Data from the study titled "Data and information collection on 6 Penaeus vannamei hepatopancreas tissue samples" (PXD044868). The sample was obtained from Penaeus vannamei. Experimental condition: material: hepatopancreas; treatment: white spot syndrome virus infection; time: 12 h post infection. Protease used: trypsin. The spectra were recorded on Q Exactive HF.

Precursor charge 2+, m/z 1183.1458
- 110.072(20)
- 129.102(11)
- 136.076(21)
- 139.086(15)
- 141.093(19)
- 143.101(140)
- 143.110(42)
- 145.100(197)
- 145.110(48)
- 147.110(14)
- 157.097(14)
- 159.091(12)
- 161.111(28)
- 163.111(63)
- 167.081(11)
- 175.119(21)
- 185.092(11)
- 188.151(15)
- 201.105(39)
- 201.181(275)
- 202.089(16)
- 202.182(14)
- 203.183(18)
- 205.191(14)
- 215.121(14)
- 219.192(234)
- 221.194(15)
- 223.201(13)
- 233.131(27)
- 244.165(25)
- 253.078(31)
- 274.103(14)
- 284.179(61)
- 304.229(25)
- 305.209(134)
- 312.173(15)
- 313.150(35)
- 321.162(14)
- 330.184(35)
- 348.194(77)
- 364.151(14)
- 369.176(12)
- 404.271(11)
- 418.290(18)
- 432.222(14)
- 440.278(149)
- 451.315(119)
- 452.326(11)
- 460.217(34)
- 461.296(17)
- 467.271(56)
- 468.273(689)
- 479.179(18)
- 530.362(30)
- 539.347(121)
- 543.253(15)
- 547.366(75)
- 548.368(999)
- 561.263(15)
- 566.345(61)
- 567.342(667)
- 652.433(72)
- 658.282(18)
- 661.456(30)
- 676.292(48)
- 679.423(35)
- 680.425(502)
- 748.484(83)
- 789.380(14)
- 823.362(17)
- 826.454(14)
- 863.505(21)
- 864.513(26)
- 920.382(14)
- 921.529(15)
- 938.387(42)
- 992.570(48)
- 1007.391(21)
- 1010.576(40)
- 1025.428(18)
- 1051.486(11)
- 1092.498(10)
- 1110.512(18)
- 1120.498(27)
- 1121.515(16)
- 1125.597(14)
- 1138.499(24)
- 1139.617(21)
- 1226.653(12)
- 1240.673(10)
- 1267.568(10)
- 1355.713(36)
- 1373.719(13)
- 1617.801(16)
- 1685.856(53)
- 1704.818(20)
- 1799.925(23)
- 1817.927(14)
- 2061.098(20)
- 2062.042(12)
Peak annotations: [(451.315, "y1"), (548.368, "y2"), (661.456, "y3"), (748.484, "y4"), (863.505, "y5"), (1010.576, "y6"), (1125.597, "y7"), (1226.653, "y8"), (1373.719, "y9"), (1685.856, "y13"), (468.273, "b1"), (567.342, "b2"), (680.425, "b3"), (864.513, "b5"), (921.529, "b6"), (992.570, "b7"), (1240.673, "b9"), (1355.713, "b10"), (1617.801, "b12"), (1704.818, "b13"), (1817.927, "b14"), (1799.925, "b14-H2O"), (440.278, "a1"), (539.347, "a2"), (652.433, "a3"), (157.097, "int(PS-CO)"), (167.081, "int(PS-H2O)"), (185.092, "int(PS)"), (313.150, "int(PSGA)"), (364.151, "int(FTD)"), (460.217, "int(PSGAF)"), (561.263, "int(PSGAFT)"), (136.076, "immonium Y"), (305.209, "cleaved tag")]
Proposed peptide: [iTRAQ8plex]-YVLPSGAFTDFDSIPK[iTRAQ8plex]
Posterior probability: 0.99
Calculated mass: 2364.2827 Da
Precursor error: -2.4 ppm
Explained intensity: 63%
Bonds covered: 14 of 15
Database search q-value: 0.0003
Neutral mass: 2364.277 Da